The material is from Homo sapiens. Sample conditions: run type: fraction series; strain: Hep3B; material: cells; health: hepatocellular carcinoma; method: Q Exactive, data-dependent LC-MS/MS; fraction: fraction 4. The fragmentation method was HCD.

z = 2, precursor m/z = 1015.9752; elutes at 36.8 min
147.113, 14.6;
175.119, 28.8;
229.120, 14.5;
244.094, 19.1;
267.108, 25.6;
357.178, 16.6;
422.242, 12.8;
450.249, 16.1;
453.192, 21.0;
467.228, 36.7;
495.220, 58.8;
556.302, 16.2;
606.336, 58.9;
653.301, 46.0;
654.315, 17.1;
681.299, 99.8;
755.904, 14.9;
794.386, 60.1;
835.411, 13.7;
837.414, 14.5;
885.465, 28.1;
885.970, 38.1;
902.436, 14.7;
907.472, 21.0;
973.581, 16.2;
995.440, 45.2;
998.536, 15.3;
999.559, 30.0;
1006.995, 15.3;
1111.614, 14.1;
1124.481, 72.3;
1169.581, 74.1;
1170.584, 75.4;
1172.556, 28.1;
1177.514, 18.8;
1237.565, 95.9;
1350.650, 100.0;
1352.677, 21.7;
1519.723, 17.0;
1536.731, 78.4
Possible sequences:
- IDEHWIIEC(+57.02)NDGVFQR, confident
Modified residues: carbamidomethylation on C9
Elemental formula: C89H131N25O28S
Theoretical neutral mass: 2029.9316 Da
Bonds covered: 10 of 15
Protein match: Guanidinoacetate N-methyltransferase (GAMT, Q14353)
Order not fixed by the main ion series: I1-D2, E3-H4, N10-D11, G12-V13, F14-Q15
Annotated peaks: 1350.65 -> y11; 681.30 -> b5; 1237.57 -> y10; 1536.73 -> y12; 1124.48 -> y9; 794.39 -> b6; 606.34 -> y5; 495.22 -> b4; 653.30 -> a5; 995.44 -> y8; 467.23 -> a4; 175.12 -> y1; 267.11 -> int(EH); 453.19 -> int(EHW); 907.47 -> b7; 1519.72 -> y12-NH3; 450.25 -> y3; 229.12 -> b2; 835.41 -> y7